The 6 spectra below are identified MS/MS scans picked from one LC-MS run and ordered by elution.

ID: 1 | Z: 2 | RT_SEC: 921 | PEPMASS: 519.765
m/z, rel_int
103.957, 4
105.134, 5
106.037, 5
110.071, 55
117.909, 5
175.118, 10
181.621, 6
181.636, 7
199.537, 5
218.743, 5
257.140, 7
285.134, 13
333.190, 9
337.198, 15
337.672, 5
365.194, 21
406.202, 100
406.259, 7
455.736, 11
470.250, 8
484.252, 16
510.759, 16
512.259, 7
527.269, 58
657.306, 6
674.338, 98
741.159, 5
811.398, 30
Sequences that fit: {"AGVHFGHGTR": "near certain, 99%"}
Peaks accounted for:
m/z 110.071: Imm-H
m/z 175.118: y(1)
m/z 257.140: int(HF-CO)
m/z 285.134: int(HF)
m/z 333.190: y(3)
m/z 337.198: a(4)
m/z 337.672: y(6)^2+
m/z 365.194: b(4)
m/z 406.202: y(7)^2+
m/z 455.736: y(8)^2+
m/z 470.250: y(4)
m/z 484.252: y(9)^2+
m/z 510.759: p-H2O^2+
m/z 512.259: b(5)
m/z 527.269: y(5)
m/z 657.306: y(6)-NH3
m/z 674.338: y(6)
m/z 811.398: y(7)

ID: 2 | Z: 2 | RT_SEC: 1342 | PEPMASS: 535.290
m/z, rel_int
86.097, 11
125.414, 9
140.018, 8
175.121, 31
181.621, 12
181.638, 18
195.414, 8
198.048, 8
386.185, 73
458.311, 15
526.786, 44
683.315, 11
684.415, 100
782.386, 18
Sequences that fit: {"RNDPEAVIR": "near certain, 99%"}
Peaks accounted for:
m/z 86.097: Imm-L/I
m/z 175.121: y(1)
m/z 386.185: b(3)
m/z 458.311: y(4)
m/z 526.786: p-NH3^2+
m/z 683.315: b(6)
m/z 684.415: y(6)
m/z 782.386: b(7)

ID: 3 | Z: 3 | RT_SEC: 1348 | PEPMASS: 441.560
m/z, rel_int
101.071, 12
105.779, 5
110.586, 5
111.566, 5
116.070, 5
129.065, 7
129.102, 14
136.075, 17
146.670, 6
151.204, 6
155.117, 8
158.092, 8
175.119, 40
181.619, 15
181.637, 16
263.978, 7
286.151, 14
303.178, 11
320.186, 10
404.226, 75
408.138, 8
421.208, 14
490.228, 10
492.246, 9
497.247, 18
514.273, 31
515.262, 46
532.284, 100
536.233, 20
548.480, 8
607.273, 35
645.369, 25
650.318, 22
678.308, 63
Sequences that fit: {"KYEDAALQTQR": "near certain, 99%"}
Peaks accounted for:
m/z 101.071: Imm-Q
m/z 136.075: Imm-Y
m/z 158.092: y(1)-NH3
m/z 175.119: y(1)
m/z 286.151: y(2)-NH3
m/z 303.178: y(2)
m/z 404.226: y(3)
m/z 408.138: int(YED)
m/z 421.208: b(3)
m/z 514.273: y(4)-H2O
m/z 515.262: y(4)-NH3
m/z 532.284: y(4)
m/z 536.233: b(4)
m/z 607.273: b(5)
m/z 645.369: y(5)
m/z 650.318: a(6)
m/z 678.308: b(6)

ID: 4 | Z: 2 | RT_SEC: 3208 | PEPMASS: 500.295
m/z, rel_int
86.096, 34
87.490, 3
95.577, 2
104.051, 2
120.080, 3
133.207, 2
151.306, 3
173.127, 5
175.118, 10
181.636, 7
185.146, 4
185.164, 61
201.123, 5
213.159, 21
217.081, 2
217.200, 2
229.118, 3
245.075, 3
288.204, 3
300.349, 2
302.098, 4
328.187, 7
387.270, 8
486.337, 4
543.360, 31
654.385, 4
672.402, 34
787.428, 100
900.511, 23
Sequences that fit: {"VLDEGVVIR": "near certain, 99%"}
Peaks accounted for:
m/z 86.096: Imm-L/I
m/z 175.118: y(1)
m/z 185.164: a(2)
m/z 201.123: int(LD-CO)
m/z 213.159: b(2)
m/z 217.081: int(DE-CO)
m/z 229.118: int(LD)
m/z 245.075: int(DE)
m/z 288.204: y(2)
m/z 302.098: int(DEG)
m/z 328.187: b(3)
m/z 387.270: y(3)
m/z 486.337: y(4)
m/z 543.360: y(5)
m/z 654.385: y(6)-H2O
m/z 672.402: y(6)
m/z 787.428: y(7)
m/z 900.511: y(8)

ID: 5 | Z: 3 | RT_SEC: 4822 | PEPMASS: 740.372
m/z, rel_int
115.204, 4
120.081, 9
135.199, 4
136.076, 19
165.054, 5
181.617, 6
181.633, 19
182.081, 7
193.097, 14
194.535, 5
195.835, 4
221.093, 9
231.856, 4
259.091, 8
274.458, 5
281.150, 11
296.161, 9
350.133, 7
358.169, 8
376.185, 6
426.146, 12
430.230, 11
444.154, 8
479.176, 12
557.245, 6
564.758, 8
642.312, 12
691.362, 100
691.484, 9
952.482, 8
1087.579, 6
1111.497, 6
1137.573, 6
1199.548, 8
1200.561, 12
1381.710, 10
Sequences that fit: {"GYEEVFIPPTPTAQMKPGEK": "very likely, 90%"}
Peaks accounted for:
m/z 120.081: Imm-F
m/z 136.076: Imm-Y
m/z 193.097: a(2)
m/z 221.093: b(2)
m/z 259.091: int(EE)
m/z 296.161: int(PPT)
m/z 350.133: b(3)
m/z 376.185: int(EVF)
m/z 430.230: y(4)
m/z 479.176: b(4)
m/z 691.362: y(13)^2+
m/z 1381.710: y(13)

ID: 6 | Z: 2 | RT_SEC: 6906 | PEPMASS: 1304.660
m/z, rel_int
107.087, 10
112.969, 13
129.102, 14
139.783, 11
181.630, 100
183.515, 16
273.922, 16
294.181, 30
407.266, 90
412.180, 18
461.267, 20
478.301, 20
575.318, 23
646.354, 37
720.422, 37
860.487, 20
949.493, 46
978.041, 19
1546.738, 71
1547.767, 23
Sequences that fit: {"IPPVLAELNDPMEEAETIANASGVK": "very likely, 90%"}
Peaks accounted for:
m/z 129.102: y(1)-H2O
m/z 294.181: int(PPV)
m/z 407.266: b(4)
m/z 461.267: y(5)
m/z 478.301: int(PPVLA)
m/z 575.318: y(6)
m/z 646.354: y(7)
m/z 720.422: b(7)
m/z 860.487: y(9)
m/z 1546.738: y(15)

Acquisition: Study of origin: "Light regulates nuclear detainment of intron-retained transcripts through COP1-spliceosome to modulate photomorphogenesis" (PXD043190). In terms of species, the sample is from Arabidopsis thaliana. Recorded for this sample: genotype: DCS2 overexpression (YFP tag); treatment: immunoprecipitation bait DCS2 (YFP tag). The peptides result from digestion with trypsin. Setup: Orbitrap Fusion, HCD.